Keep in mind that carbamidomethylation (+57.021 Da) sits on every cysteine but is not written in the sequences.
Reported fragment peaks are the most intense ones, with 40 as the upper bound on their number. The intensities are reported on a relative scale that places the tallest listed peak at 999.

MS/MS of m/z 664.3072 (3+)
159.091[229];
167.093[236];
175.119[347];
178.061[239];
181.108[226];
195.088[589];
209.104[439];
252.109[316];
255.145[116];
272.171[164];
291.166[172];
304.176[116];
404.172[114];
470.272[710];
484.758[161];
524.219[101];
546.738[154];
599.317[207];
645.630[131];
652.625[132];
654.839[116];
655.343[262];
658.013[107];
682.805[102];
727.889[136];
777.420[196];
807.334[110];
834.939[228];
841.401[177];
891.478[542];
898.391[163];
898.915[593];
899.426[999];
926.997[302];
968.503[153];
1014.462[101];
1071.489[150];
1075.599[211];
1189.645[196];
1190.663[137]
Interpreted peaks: immonium W 159.091 | a2 167.093 | y1 175.119 | b2 195.088 | y2-17 255.145 | y2 272.171 | b7^2 404.172 | y4 470.272 | HDDR internal 524.219 | b10^2 546.738 | y5 599.317 | b7 807.334 | y15^2 841.401 | y16^2 898.915 | y8 899.426 | y9 1014.462 | y10 1071.489
Leading candidate: GHDDRPELGN[Deamidated]GGWEPTPR
Probability correct: 99%
Modified residues: deamidation on N10
Chemical formula: C84H123N27O30
Monoisotopic mass: 1989.8929 Da
Mass error: +3.4 ppm
Share of listed intensity explained: 52%
Backbone bonds with an ion: 10 of 17
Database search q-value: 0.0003
From protein: Glycosyltransferase 2-like domain-containing protein (FRAAL6262, Q0RCE0)
Protein's organism: Frankia alni
Residues the ladder does not order: G1-H2, D4-E7, G11-W13, P15-T16

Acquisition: The sample was obtained from Frankia alni ACN14a. Conditions of this sample: strain: ACN14a. Digestion protease: trypsin. What were the spectra measured on? Q Exactive.